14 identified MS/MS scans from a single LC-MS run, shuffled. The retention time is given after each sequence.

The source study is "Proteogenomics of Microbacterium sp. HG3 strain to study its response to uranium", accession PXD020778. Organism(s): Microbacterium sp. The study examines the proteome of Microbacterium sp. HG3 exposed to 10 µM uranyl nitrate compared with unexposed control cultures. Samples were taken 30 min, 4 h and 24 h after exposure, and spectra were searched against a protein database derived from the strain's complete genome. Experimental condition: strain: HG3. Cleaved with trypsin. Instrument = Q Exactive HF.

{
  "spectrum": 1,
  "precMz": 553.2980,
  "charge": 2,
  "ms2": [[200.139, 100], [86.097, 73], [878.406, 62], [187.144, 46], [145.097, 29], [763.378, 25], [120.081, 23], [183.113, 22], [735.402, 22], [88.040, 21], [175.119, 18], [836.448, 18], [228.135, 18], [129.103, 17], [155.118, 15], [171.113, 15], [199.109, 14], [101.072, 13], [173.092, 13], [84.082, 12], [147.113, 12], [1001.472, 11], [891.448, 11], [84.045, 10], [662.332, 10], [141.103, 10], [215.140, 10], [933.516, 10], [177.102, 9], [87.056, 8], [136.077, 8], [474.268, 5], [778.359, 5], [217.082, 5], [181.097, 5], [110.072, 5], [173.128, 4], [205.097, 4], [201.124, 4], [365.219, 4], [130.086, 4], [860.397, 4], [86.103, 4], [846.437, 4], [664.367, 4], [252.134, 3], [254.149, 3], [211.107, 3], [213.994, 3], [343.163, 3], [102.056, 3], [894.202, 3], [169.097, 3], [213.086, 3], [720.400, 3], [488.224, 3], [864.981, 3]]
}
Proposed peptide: TAPTAAEVFAK
Estimated confidence: 99%
Labelled peaks: immonium E-H2O at 84.045, immonium K-NH3 at 84.082, immonium E at 102.056, immonium F at 120.081, y1-H2O at 129.103, y1-NH3 at 130.086, a2 at 145.097, y1 at 147.113, b2 at 173.092, y2-H2O at 200.139, y2-NH3 at 201.124, b3-H2O at 252.134, y3 at 365.219, y6 at 664.367, y7 at 735.402, y8 at 836.448, y9 at 933.516
Eluted at 36.2 min

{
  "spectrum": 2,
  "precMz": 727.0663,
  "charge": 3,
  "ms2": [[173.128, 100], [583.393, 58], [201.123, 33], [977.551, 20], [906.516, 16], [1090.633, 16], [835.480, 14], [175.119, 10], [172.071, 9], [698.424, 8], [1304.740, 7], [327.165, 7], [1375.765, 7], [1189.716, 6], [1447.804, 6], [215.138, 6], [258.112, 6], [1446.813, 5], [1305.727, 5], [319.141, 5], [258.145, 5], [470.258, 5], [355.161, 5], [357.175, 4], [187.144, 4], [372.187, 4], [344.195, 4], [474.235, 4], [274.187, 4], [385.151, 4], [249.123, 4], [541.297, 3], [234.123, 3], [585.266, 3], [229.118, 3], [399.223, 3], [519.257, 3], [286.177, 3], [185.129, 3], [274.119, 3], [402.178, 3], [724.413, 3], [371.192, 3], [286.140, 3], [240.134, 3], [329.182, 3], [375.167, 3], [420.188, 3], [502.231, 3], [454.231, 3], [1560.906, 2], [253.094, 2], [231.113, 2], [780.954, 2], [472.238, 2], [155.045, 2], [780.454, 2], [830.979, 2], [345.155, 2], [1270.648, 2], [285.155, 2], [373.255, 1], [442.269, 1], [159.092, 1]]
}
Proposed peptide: SLGNFTLAADVLAAHDPLVVR
Estimated confidence: 99%
Labelled peaks: GN internal at 172.071, a2 at 173.128, y1 at 175.119, LA internal at 185.129, TL-CO internal at 187.144, b2 at 201.123, TL internal at 215.138, FT-H2O internal at 231.113, b3-H2O at 240.134, FT internal at 249.123, HD internal at 253.094, b3 at 258.145, y2 at 274.187, LGN internal at 285.155, ADV internal at 286.140, TLA internal at 286.177, GNF internal at 319.141, a4 at 344.195, b4-NH3 at 355.161, AADV internal at 357.175, LAAD internal at 371.192, b4 at 372.187, y3 at 373.255, ADVL internal at 399.223, GNFT internal at 420.188, b5-NH3 at 502.231, b5 at 519.257, y5 at 583.393, y6 at 698.424, y15++ at 780.454, y15++ 13C at 780.954, y16++ at 830.979, y7 at 835.480, y8 at 906.516, y9 at 977.551, y10 at 1090.633, y11 at 1189.716, y12 at 1304.740, y13 at 1375.765, y14 at 1446.813, y14 13C at 1447.804
Eluted at 103.2 min

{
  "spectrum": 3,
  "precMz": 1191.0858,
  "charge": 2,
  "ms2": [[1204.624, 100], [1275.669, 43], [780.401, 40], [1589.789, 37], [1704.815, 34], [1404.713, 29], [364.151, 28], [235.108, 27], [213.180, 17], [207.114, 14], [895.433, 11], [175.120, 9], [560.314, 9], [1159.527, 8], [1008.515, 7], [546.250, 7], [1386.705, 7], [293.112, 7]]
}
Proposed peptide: AYELSLDGQEAPVIDGYTGVQR
Estimated confidence: 99%
Labelled peaks: y1 at 175.120, a2 at 207.114, b2 at 235.108, YE internal at 293.112, b3 at 364.151, b5-H2O at 546.250, y5 at 560.314, y7 at 780.401, y8 at 895.433, y9 at 1008.515, b11-H2O at 1159.527, y11 at 1204.624, y12 at 1275.669, y13-H2O at 1386.705, y13 at 1404.713, y15 at 1589.789, y16 at 1704.815
Eluted at 83.6 min

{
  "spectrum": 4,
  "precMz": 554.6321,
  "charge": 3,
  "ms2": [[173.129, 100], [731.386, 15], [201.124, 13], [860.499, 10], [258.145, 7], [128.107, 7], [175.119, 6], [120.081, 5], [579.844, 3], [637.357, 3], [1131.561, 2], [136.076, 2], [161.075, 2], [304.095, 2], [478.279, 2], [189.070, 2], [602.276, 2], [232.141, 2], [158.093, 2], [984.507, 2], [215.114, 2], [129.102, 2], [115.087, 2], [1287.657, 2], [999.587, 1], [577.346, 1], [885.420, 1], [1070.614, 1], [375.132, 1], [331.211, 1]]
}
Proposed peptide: SIGMDAARPSVVFVGR
Estimated confidence: 99%
Labelled peaks: immonium F at 120.081, y1-NH3 at 158.093, GM-CO internal at 161.075, a2 at 173.129, y1 at 175.119, GM internal at 189.070, b2 at 201.124, y2-NH3 at 215.114, y2 at 232.141, b3 at 258.145, GMD internal at 304.095, y3 at 331.211, GMDA internal at 375.132, y4 at 478.279, y5 at 577.346, y11++ at 579.844, y12++ at 637.357, y14++ at 731.386, y8 at 860.499, y10-NH3 at 1070.614
Eluted at 55.6 min

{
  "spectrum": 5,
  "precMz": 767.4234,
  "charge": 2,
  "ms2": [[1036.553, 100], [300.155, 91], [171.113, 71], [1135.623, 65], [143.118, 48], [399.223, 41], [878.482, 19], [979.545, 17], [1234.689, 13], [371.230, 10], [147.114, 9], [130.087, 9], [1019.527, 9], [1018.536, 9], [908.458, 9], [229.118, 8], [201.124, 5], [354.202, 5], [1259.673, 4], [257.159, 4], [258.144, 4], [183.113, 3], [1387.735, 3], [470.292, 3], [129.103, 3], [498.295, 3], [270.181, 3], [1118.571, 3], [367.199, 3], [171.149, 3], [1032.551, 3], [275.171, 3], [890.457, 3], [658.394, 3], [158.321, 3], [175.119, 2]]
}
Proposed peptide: GLEVVGTGYRVQQK
Estimated confidence: 99%
Labelled peaks: y1-H2O at 129.103, y1-NH3 at 130.087, a2 at 143.118, y1 at 147.114, b2 at 171.113, EV-CO internal at 201.124, EV internal at 229.118, y2-H2O at 257.159, y2-NH3 at 258.144, y2 at 275.171, b3 at 300.155, a4 at 371.230, b4 at 399.223, b5 at 498.295, y5 at 658.394, y7 at 878.482, y9-H2O at 1018.536, y9-NH3 at 1019.527, b10 at 1032.551, y9 at 1036.553, y10 at 1135.623, y11 at 1234.689, b12 at 1259.673, b13 at 1387.735
Eluted at 30.3 min

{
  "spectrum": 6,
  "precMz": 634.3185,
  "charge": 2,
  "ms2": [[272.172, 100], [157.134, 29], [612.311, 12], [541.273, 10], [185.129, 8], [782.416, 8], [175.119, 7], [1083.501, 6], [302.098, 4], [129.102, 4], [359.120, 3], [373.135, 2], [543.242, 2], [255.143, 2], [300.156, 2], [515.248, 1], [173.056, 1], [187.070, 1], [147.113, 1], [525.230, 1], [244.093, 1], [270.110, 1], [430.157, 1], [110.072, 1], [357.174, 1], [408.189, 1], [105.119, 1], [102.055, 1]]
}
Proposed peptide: AIDGEGIAPGDPR
Estimated confidence: 99%
Labelled peaks: immonium E at 102.055, a2 at 157.134, DG internal at 173.056, y1 at 175.119, b2 at 185.129, GE internal at 187.070, GEG internal at 244.093, y2-NH3 at 255.143, PGD internal at 270.110, y2 at 272.172, b3 at 300.156, DGE internal at 302.098, b4 at 357.174, DGEG internal at 359.120, a6 at 515.248, b6-H2O at 525.230, y5 at 541.273, b6 at 543.242, y6 at 612.311, y8 at 782.416, y11 at 1083.501
Eluted at 31.0 min

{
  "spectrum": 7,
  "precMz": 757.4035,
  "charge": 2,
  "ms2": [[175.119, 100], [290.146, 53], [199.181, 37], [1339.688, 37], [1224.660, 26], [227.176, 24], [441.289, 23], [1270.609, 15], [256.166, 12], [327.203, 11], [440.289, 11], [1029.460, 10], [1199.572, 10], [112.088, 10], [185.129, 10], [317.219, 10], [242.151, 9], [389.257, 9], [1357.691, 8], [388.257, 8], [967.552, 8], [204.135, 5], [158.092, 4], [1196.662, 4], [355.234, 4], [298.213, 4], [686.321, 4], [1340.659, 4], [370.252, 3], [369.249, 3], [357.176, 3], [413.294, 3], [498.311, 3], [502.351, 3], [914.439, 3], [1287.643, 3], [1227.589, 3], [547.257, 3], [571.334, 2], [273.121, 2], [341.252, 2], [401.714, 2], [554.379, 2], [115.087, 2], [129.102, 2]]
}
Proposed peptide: LLAGLDEVRQEDR
Estimated confidence: 99%
Labelled peaks: immonium R-NH3 at 112.088, y1-NH3 at 158.092, y1 at 175.119, LA internal at 185.129, a2 at 199.181, b2 at 227.176, LAG internal at 242.151, y2-NH3 at 273.121, y2 at 290.146, b3 at 298.213, b4 at 355.234, AGLD internal at 357.176, y6++ at 401.714, y5-NH3 at 686.321, y7-NH3 at 914.439, b9 at 967.552, y8-NH3 at 1029.460, a11 at 1196.662, y10-NH3 at 1199.572, b11 at 1224.660, y11-NH3 at 1270.609, y11 at 1287.643, b12 at 1339.688
Eluted at 41.5 min

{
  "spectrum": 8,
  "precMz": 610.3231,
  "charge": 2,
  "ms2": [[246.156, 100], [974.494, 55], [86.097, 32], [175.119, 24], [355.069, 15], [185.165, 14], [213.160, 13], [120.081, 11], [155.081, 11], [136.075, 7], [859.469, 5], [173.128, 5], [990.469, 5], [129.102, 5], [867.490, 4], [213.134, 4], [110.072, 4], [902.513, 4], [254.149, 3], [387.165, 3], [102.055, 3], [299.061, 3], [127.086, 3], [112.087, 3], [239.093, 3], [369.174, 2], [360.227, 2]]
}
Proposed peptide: VLFLDRDDAR
Estimated confidence: 99%
Labelled peaks: immonium L/I at 86.097, immonium R-NH3 at 112.087, immonium F at 120.081, y1 at 175.119, a2 at 185.165, b2 at 213.160, y2 at 246.156, b3 at 360.227, DRD internal at 387.165, b7 at 859.469, b8 at 974.494, y8-NH3 at 990.469
Eluted at 41.2 min

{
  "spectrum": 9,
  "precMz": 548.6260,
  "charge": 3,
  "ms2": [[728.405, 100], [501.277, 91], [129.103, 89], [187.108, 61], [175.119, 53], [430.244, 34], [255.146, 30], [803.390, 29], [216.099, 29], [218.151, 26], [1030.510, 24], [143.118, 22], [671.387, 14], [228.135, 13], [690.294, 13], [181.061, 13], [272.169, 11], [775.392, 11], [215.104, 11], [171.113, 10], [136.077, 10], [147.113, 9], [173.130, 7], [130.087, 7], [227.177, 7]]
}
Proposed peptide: SQGGRGM[+15.9949]LLGGIAGTPR
Estimated confidence: 99%
Labelled peaks: LG-CO internal at 143.118, LG internal at 171.113, y1 at 175.119, b2 at 216.099, LL internal at 227.177, LGG internal at 228.135, y2-NH3 at 255.146, y2 at 272.169, y4 at 430.244, y5 at 501.277, y7 at 671.387, b7 at 690.294, y8 at 728.405, a8 at 775.392, b8 at 803.390, b11 at 1030.510
Eluted at 30.8 min

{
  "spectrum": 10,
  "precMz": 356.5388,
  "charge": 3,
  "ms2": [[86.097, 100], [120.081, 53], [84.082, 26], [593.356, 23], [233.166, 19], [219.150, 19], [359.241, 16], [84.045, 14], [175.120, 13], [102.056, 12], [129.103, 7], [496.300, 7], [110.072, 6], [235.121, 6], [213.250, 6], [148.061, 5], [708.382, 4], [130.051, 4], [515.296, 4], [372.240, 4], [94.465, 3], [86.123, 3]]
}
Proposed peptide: IFVDPHAIR
Estimated confidence: 99%
Labelled peaks: immonium L/I at 86.097, immonium H at 110.072, immonium F at 120.081, y1 at 175.120, a2 at 233.166, PH internal at 235.121, y3 at 359.241, y4 at 496.300, y5 at 593.356, y6 at 708.382
Eluted at 35.0 min

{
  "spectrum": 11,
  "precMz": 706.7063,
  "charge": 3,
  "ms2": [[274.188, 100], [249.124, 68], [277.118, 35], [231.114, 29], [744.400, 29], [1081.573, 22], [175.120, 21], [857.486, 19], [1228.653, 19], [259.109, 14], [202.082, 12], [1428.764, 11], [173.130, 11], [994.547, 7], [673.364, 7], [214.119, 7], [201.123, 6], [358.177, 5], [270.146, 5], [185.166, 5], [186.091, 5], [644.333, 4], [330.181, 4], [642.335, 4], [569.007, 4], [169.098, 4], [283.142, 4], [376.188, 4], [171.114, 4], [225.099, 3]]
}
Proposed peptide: EFVNSLSLFSHLANIGDVR
Estimated confidence: 99%
Labelled peaks: IG internal at 171.114, SL-CO internal at 173.130, y1 at 175.120, SL internal at 201.123, NS internal at 202.082, VN internal at 214.119, SH internal at 225.099, a2 at 249.124, b2-H2O at 259.109, y2 at 274.188, b2 at 277.118, b3-H2O at 358.177, b3 at 376.188, y6 at 673.364, y7 at 744.400, y8 at 857.486, y9 at 994.547, y10 at 1081.573, y11 at 1228.653, y13 at 1428.764
Eluted at 103.4 min

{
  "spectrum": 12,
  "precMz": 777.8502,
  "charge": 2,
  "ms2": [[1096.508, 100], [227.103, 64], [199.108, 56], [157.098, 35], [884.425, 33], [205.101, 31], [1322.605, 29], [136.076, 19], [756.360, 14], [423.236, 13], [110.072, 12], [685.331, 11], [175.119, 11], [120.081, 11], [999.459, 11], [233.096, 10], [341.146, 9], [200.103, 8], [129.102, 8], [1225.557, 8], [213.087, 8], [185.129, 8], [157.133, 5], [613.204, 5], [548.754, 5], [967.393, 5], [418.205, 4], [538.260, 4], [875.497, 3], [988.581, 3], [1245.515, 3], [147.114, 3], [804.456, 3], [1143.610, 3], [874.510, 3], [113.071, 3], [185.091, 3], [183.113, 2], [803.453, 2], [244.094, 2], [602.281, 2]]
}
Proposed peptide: TMPEPDGAAFDTFR
Estimated confidence: 99%
Labelled peaks: immonium F at 120.081, y1 at 175.119, PD-CO internal at 185.091, PE-CO internal at 199.108, GAA internal at 200.103, a2 at 205.101, PD internal at 213.087, PE internal at 227.103, b2 at 233.096, DGA internal at 244.094, PDGA internal at 341.146, y3 at 423.236, y4 at 538.260, y10++ at 548.754, y5 at 685.331, y6 at 756.360, y8 at 884.425, y9 at 999.459, y10 at 1096.508, y11 at 1225.557, y12 at 1322.605
Eluted at 66.7 min

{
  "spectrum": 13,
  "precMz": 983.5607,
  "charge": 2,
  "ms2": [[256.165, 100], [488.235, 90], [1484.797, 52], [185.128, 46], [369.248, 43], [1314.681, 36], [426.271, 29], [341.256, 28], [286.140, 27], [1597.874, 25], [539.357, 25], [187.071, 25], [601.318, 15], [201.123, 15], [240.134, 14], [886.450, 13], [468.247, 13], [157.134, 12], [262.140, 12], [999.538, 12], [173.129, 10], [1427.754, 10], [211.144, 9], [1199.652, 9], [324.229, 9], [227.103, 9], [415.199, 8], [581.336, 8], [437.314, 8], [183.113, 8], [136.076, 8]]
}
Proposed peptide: IAALLGIDTVIADVLPEDK
Estimated confidence: 99%
Labelled peaks: a2 at 157.134, TV-CO internal at 173.129, TV-H2O internal at 183.113, b2 at 185.128, AD internal at 187.071, TV internal at 201.123, LP internal at 211.144, PE internal at 227.103, b3 at 256.165, y2 at 262.140, GID internal at 286.140, a4 at 341.256, b4 at 369.248, y4 at 488.235, b6 at 539.357, y5 at 601.318, y8 at 886.450, y9 at 999.538, y11 at 1199.652, y12 at 1314.681, y13 at 1427.754, y14 at 1484.797, y15 at 1597.874
Eluted at 129.4 min

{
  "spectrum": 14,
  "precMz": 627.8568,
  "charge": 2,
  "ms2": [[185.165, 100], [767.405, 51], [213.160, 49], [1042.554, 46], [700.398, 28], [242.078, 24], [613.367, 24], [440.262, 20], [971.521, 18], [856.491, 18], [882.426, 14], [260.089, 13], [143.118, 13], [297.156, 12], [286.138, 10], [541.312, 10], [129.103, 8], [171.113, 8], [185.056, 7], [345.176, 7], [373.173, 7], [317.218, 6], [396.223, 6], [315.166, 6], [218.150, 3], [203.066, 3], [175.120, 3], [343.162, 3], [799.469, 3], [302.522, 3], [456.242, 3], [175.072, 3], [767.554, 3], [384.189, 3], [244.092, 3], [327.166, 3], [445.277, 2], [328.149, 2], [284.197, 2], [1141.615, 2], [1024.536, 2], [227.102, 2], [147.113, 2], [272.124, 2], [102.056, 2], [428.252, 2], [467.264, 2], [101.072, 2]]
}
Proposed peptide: IVADGVSPAQVAK
Estimated confidence: 99%
Labelled peaks: immonium Q at 101.072, y1-H2O at 129.103, VA-CO internal at 143.118, y1 at 147.113, VA internal at 171.113, a2 at 185.165, b2 at 213.160, y2 at 218.150, ADG internal at 244.092, DGV internal at 272.124, b3 at 284.197, VAD internal at 286.138, PAQ internal at 297.156, y3 at 317.218, VADG internal at 343.162, SPAQ internal at 384.189, PAQV internal at 396.223, y4-NH3 at 428.252, y4 at 445.277, b5 at 456.242, PAQVA internal at 467.264, y6 at 613.367, y7 at 700.398, y8 at 799.469, y9 at 856.491, y10 at 971.521, y11-H2O at 1024.536, y11 at 1042.554, y12 at 1141.615
Eluted at 29.7 min